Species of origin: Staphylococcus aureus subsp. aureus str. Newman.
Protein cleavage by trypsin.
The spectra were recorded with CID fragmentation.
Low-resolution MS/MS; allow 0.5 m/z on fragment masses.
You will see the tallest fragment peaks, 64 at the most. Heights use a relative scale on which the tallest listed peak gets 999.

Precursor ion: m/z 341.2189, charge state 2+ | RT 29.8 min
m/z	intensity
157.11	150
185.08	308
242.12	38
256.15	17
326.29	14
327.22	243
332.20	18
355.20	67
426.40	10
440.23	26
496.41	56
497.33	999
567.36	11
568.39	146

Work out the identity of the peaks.
- 256.15: y2 +AR(+10.01)
- 327.22: y3 +A
- 440.23: y4 +I
- 497.33: y5 +G
- 568.39: y6 +A
- 242.12: b3 +IAG
- 355.20: b4 +I
- 157.11: a2
- 185.08: y1 or b2

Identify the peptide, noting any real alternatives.
IAGIAAR(+10.01)
Match confidence: 99%